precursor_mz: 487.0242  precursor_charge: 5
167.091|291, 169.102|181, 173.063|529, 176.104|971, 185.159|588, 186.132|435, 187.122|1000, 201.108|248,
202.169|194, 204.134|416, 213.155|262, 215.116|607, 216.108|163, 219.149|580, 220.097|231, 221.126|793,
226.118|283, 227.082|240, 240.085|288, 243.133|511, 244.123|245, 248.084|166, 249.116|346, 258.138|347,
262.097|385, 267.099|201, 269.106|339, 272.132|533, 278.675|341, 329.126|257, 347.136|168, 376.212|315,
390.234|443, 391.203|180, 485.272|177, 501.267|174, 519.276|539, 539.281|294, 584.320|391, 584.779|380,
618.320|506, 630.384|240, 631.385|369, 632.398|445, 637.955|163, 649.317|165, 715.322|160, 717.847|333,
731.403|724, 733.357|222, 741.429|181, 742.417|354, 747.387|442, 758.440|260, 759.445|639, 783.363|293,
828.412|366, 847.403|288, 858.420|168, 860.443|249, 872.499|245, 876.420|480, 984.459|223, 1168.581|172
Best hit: GDVFTC(+57.02)SVMHEALHNH(+57.02)YTQK (0.40)
Peaks accounted for:
y4: 539.281
y5: 733.357
y6: 847.403
y7: 984.459
y9: 1168.581
y10^2+: 649.317
y11^2+: 717.847
y12^2+: 783.363
y14^2+: 876.420
y15^3+: 637.955

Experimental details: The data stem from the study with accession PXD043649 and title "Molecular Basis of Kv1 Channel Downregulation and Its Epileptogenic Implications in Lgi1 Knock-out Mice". The sample under study is from Mus musculus. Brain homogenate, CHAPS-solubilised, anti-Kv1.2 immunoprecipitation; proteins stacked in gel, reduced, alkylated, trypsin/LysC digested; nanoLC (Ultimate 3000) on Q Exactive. Conditions of this sample: extract: anti-Kv1.2 immunoprecipitate (CHAPS-solubilised). The protein sample was treated with trypsin for digestion. Instrument used: Q Exactive.